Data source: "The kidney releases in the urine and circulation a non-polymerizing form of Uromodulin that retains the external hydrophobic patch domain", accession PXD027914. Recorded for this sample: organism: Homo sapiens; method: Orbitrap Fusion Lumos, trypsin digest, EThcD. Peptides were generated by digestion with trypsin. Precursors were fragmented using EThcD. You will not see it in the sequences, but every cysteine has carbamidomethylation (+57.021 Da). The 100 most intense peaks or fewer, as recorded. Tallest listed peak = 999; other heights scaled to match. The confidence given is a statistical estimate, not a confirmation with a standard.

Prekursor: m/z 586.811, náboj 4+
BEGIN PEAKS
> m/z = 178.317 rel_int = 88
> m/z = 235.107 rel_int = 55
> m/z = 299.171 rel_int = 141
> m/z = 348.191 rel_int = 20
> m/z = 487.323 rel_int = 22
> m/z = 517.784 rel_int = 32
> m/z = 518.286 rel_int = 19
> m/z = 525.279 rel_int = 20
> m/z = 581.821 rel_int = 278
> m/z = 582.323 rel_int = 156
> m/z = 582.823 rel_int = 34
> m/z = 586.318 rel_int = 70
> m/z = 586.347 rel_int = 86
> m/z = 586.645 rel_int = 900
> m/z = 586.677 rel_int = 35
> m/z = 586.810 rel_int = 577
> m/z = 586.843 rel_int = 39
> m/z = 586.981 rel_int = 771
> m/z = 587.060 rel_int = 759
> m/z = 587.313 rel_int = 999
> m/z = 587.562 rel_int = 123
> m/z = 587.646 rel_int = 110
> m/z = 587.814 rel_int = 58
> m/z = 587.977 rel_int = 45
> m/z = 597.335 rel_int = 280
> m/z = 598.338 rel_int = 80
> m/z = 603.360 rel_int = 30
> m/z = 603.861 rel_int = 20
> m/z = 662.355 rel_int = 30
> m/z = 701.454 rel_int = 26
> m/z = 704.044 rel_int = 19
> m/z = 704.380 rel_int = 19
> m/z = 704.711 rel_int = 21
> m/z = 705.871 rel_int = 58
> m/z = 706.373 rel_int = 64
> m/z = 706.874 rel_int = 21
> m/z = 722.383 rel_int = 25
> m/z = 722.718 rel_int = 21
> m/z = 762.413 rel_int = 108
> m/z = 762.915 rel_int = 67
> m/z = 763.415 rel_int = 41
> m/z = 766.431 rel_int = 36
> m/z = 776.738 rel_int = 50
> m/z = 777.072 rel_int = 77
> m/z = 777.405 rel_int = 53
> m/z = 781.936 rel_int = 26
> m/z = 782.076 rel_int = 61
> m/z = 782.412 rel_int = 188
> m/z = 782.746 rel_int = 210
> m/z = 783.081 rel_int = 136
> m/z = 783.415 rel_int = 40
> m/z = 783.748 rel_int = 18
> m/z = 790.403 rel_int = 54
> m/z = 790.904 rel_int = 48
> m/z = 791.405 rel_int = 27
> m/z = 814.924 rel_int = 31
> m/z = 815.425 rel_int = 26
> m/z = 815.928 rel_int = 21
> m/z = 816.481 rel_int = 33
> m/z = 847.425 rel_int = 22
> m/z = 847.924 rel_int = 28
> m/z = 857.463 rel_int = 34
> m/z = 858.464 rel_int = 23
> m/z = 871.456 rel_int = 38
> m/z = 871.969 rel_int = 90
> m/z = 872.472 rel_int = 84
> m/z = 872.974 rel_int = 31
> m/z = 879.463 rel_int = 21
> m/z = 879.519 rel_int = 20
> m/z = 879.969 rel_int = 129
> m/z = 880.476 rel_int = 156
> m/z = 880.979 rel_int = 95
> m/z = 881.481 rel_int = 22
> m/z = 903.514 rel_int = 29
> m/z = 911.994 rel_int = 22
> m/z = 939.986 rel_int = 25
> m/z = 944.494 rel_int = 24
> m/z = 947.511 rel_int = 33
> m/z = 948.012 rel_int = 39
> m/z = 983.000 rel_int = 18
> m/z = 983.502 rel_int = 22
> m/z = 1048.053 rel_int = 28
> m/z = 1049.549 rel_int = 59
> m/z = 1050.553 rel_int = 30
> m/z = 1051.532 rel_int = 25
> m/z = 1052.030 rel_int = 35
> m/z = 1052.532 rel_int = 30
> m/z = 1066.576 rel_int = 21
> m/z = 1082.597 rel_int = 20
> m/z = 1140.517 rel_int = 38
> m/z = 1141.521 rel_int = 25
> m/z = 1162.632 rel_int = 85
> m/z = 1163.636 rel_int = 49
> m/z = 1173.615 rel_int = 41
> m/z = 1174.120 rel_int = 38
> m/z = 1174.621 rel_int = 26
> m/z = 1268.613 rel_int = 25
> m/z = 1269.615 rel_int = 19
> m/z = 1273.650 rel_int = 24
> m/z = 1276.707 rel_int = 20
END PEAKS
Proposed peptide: YAAEAYPELDKLPTNALSHLK (0.99)
Modified residues: none
Calculated monoisotopic mass: 2343.2111 Da
Share of listed intensity explained: 35%
Bond coverage: 10 of 20
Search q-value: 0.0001
Observed mass: 2343.215 Da
Identified fragments:
235.107,b2
586.810,prec^4
587.060,prec^4 isotope
587.313,prec^4 2nd isotope
587.562,prec^4 3rd isotope
603.360,z11^2
603.861,z11^2 isotope
704.044,y19^3
704.380,y19^3 isotope
704.711,y19^3 2nd isotope
722.383,z20^3
722.718,z20^3 isotope
782.076,prec^3
790.403,c14^2
790.904,c14^2 isotope
791.405,c14^2 2nd isotope
847.425,c15^2
847.924,c15^2 isotope
911.994,z16^2
947.511,z17^2
948.012,z17^2 isotope
983.000,c18^2
983.502,c18^2 isotope
1051.532,c19^2
1052.030,c19^2 isotope
1052.532,c19^2 2nd isotope
1140.517,c10
1141.521,c10 isotope
1268.613,c11
1269.615,c11 isotope